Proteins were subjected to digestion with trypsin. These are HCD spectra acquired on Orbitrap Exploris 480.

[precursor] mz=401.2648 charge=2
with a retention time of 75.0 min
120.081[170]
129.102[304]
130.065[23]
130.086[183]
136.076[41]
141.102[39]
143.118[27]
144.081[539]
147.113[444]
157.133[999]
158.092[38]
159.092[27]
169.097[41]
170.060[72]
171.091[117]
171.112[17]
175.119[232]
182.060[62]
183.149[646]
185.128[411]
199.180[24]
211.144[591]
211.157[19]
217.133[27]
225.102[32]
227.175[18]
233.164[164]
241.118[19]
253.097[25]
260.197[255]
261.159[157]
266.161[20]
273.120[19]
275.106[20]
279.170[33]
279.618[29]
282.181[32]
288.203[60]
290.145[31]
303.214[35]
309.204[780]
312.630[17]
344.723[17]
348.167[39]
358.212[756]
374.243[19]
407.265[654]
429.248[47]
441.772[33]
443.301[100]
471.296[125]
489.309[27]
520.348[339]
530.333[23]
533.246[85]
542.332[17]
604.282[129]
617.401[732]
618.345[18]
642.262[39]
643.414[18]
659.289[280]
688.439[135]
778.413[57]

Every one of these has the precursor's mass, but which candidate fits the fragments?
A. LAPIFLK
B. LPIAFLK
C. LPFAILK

Candidate A.

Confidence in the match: almost certain, 99%
Peak annotations:
  157.133 a2
  309.204 y5++
  358.212 int PIF
  617.401 y5
  407.265 y3
  183.149 int PI-CO
  211.144 int PI
  147.113 y1
  185.128 b2
  520.348 y4
  129.102 y1-H2O
  260.197 y2
  130.086 y1-NH3
  120.081 immonium F
  233.164 int IF-CO
  261.159 int IF
  688.439 y6
  471.296 int PIFL
  429.248 int APIF
  169.097 int AP
  141.102 int AP-CO
  282.181 b3
  374.243 int IFL
  344.723 y6++
  542.332 b5